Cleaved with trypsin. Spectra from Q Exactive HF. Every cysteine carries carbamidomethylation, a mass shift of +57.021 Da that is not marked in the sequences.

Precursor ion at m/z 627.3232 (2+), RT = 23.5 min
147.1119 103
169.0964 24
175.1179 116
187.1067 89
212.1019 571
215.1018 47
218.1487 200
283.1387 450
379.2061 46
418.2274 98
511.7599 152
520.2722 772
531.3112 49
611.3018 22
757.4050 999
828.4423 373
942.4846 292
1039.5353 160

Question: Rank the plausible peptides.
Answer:
1. VDPNAPEIAEAK	0.99

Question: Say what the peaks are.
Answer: 147.1119 -> y_1 | 169.0964 -> int AP | 187.1067 -> a_2 | 212.1019 -> int PN | 215.1018 -> b_2 | 218.1487 -> y_2 | 283.1387 -> int PNA | 379.2061 -> y_7²⁺ | 418.2274 -> y_4 | 511.7599 -> y_10-NH3²⁺ | 520.2722 -> y_10²⁺ | 531.3112 -> y_5 | 611.3018 -> int PEIAEA | 757.4050 -> y_7 | 828.4423 -> y_8 | 942.4846 -> y_9 | 1039.5353 -> y_10

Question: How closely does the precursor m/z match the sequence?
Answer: The deviation from the calculated m/z of 627.3222 is +1.5 ppm.

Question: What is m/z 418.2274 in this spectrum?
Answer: m/z 418.2274 is y_4: the last 4 residues (AEAK), charge 1+.